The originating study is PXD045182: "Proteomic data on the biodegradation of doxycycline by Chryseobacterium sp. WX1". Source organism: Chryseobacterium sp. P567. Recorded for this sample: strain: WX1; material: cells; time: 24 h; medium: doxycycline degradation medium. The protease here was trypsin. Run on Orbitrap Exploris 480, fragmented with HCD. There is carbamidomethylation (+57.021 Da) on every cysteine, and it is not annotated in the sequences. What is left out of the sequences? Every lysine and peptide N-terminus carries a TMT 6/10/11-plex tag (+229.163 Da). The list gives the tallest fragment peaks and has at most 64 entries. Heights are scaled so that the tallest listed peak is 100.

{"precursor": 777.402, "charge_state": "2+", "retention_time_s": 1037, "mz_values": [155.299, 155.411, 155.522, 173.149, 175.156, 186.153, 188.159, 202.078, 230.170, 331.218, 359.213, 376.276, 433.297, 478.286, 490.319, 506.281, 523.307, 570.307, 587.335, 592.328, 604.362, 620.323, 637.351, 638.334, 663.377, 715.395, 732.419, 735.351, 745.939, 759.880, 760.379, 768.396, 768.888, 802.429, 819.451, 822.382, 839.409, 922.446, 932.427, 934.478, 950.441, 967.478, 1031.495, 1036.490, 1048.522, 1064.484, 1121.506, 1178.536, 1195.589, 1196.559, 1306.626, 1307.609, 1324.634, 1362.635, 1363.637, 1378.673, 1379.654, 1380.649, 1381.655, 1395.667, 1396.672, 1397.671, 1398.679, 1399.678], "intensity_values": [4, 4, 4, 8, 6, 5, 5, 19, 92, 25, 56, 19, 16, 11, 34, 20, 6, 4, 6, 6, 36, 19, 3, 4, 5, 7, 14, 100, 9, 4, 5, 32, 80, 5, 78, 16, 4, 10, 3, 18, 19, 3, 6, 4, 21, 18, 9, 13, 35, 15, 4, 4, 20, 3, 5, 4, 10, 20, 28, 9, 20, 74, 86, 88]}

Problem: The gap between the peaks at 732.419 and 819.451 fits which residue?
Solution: Between the peaks lies a gap of 87.032, matching serine (S), for which the residue mass is 87.032.

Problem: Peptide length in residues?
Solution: The peptide has 10 residues.

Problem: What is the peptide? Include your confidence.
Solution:
* EFNDSQNGGK | 0.99

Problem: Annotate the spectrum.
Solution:
y1: 376.276
y2: 433.297
y3: 490.319
y4: 604.362
y5: 732.419
y6: 819.451
y7: 934.478
y8: 1048.522
y9: 1195.589
b1: 359.213
b2: 506.281
b3: 620.323
b4: 735.351
b5: 822.382
b6: 950.441
b7: 1064.484
b8: 1121.506
b9: 1178.536
y4-NH3: 587.335
y5-NH3: 715.395
y6-NH3: 802.429
y8-NH3: 1031.495
b6-H2O: 932.427
a1: 331.218
a2: 478.286
a3: 592.328
a6: 922.446
a7: 1036.490
parent-H2O++: 768.396
parent-NH3++: 768.888
cleaved tag: 230.170

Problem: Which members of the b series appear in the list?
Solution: b1, b2, b3, b4, b5, b6, b7, b8 and b9.

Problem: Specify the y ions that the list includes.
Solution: y1, y2, y3, y4, y5, y6, y7, y8 and y9.